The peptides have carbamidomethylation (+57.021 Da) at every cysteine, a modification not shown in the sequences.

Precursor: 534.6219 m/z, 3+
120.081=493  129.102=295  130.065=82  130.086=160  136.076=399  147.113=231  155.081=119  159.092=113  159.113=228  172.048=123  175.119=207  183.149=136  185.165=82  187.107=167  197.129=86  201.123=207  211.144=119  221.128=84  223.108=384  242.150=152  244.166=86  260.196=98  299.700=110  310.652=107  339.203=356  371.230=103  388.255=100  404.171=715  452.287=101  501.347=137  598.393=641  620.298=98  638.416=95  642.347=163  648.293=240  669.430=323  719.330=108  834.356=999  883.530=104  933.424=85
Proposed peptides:
1. RSCPFADVAPLQLK [0.99]
Modifications: only the fixed ones
Calculated mass: 1600.8395 Da
Backbone bonds with an ion: 9 of 13
Protein match: Apoptosis regulatory protein Siva (SIVA1, O15304)
Measured neutral mass: 1600.844 Da
Stretches of unproven order: R1-C3, P4-F5, P10-L11
Fragment ions:
120.081=493[imm(F)]  129.102=295[y1-H2O]  130.065=82[unassigned]  130.086=160[y1-NH3]  136.076=399[unassigned]  147.113=231[y1]  155.081=119[unassigned]  159.092=113[unassigned]  159.113=228[unassigned]  172.048=123[unassigned]  175.119=207[unassigned]  183.149=136[int PL-CO]  185.165=82[unassigned]  187.107=167[unassigned]  197.129=86[unassigned]  201.123=207[unassigned]  211.144=119[int PL]  221.128=84[unassigned]  223.108=384[unassigned]  242.150=152[int LQ]  244.166=86[unassigned]  260.196=98[y2]  299.700=110[y5++]  310.652=107[unassigned]  339.203=356[int PLQ]  371.230=103[y3-NH3]  388.255=100[y3]  404.171=715[b3]  452.287=101[int PLQL]  501.347=137[unassigned]  598.393=641[y5]  620.298=98[a5]  638.416=95[unassigned]  642.347=163[unassigned]  648.293=240[b5]  669.430=323[y6]  719.330=108[b6]  834.356=999[b7]  883.530=104[y8]  933.424=85[b8]

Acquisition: The biological source of the sample is Homo sapiens. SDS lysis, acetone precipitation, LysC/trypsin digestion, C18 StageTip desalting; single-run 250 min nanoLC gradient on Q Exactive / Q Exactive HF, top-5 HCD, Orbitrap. The sample: material: cell line; strain: OVKATE. The proteins underwent trypsin digestion. Method used for fragmentation: HCD.